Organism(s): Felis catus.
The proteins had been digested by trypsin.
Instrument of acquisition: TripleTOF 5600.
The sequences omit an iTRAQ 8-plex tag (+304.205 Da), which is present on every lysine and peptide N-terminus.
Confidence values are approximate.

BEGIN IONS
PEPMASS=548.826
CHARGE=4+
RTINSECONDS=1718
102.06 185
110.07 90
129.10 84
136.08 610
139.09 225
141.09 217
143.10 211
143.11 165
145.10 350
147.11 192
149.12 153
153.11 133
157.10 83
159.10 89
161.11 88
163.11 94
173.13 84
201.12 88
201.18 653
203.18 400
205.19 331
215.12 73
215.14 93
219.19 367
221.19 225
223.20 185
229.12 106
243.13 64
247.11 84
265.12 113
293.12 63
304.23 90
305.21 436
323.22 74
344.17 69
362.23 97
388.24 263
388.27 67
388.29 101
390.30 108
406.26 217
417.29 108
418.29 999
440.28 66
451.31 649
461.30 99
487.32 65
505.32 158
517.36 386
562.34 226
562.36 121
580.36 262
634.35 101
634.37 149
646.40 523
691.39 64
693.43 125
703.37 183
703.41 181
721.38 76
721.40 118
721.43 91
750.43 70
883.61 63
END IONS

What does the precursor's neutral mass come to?
It is 2191.275 Da, since (m/z − 1.00728) × 4 gives that value.

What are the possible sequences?
IVEYEKELEK
P(correct): 99%
Other candidates: nothing close

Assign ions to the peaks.
y1 (451.31); y2 (580.36); y3 (693.43); b1 (418.29); b2 (517.36); b3 (646.40); b7 2+ (750.43); y2-H2O (562.34); a1 (390.30); imm E (102.06); imm Y (136.08); intact tag (305.21)

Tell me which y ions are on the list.
y1, y2 and y3.

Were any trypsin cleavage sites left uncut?
The chain stayed uncut after K6, which makes 1.

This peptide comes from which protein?
ATP synthase peripheral stalk subunit d, mitochondrial (ATP5PD, A0ABI8AL43), residues 142 to 151.